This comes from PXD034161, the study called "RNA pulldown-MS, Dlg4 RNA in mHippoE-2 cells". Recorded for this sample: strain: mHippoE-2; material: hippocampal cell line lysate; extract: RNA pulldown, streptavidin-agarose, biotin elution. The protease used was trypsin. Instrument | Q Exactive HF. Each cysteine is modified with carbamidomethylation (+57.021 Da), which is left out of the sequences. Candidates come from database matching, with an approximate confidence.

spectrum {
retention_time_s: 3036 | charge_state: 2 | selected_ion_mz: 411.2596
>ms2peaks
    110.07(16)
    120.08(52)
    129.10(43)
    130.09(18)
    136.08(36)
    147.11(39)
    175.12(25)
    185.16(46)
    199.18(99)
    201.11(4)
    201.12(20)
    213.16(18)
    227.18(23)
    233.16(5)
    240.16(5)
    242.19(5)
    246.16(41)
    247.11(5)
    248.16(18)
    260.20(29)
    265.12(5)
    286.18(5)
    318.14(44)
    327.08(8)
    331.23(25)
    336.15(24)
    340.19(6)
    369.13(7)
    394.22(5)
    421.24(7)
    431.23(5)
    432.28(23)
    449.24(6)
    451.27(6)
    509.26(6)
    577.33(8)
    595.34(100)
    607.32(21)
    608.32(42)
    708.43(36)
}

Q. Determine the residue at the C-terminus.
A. That is lysine (K).

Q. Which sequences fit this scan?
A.
1. LLYTALK - firm

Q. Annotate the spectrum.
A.
147.11,y1
260.20,y2
331.23,y3
432.28,y4
595.34,y5
708.43,y6
227.18,b2
129.10,y1-H2O
130.09,y1-NH3
242.19,y2-H2O
577.33,y5-H2O
199.18,a2
247.11,YT-H2O internal
265.12,YT internal
286.18,TAL internal
318.14,YTA-H2O internal
336.15,YTA internal
449.24,LYTA internal
136.08,Y immonium

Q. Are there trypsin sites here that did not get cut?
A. The peptide contains none.

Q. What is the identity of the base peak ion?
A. Peak at m/z 595.34, assigned y5: the last 5 residues (YTALK), charge 1+.

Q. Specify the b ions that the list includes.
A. b2.